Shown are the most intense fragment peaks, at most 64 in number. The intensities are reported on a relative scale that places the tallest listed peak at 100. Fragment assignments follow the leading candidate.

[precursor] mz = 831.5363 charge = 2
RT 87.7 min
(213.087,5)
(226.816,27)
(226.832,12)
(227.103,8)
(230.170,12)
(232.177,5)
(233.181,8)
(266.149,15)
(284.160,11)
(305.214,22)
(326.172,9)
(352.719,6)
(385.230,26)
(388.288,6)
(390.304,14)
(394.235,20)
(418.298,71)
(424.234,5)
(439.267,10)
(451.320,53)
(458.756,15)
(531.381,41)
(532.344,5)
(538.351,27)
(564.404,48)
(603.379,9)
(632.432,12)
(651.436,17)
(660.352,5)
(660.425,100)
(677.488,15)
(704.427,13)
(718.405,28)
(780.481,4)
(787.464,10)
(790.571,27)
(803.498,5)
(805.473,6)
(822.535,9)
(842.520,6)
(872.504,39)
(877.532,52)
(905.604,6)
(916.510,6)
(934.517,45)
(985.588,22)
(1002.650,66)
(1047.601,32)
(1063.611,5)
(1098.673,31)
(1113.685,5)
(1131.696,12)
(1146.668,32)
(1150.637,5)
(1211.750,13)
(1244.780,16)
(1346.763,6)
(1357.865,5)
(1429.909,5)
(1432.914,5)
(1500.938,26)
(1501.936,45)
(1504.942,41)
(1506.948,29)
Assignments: 451.320 y1+ +K[+304.2071], 564.404 y2+ +L, 677.488 y3+ +I, 790.571 y4+ +L, 905.604 y5+ +D, 1002.650 y6+ +P, 1131.696 y7+ +E, 1244.780 y8+ +L, 418.298 b1+ +[+304.2071]-L, 531.381 b2+ +L, 660.425 b3+ +E, 872.504 b5+ +PD, 985.588 b6+ +L, 1098.673 b7+ +I, 1211.750 b8+ +L, 1113.685 y7-H2O+, 390.304 a1+, 632.432 a3+, 822.535 precursor-H2O++, 213.087 internal PD, 227.103 internal EP, 326.172 internal PDL, 305.214 intact tag
First choice: [+304.2071]-LLEPDLILK[+304.2071] [99%]
Modifications: a TMTpro tag on the N-terminus and a TMTpro tag on K9
Molecular formula: C66[13C]14H138N12[15N]4O20
Theoretical neutral mass: 1661.0624 Da
Precursor mass error: -2.6 ppm
Protein match: Coenzyme A biosynthesis bifunctional protein CoaBC (dfp, Q6MHI1)
Location: 156-164
Species: Bdellovibrio bacteriovorus
Measured neutral mass: 1661.058 Da
Probable second peptide in the scan: [+304.2071]-LNATTELVPVSWPEISK[+304.2071], 3+, precursor 831.48. Ions: 532.344 b2+, 538.351 y2+, 603.379 b3+, 651.436 y3+, 704.427 b4+, 780.481 y4+, 805.473 b5+, 877.532 y5+, 934.517 b6+, 1047.601 b7+, 1063.611 y6+, 1146.668 b8+, 1150.637 y7+, 1346.763 y9+

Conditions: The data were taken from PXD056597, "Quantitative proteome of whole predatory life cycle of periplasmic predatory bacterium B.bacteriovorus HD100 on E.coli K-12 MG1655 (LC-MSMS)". Derived from Bdellovibrio bacteriovorus HD100. The sample: strain: HD100 and K-12 MG1655; material: cell pellet; genotype: wild type; medium: Ca/HEPES buffer. The protease used was trypsin. Source instrument: Orbitrap Fusion Lumos.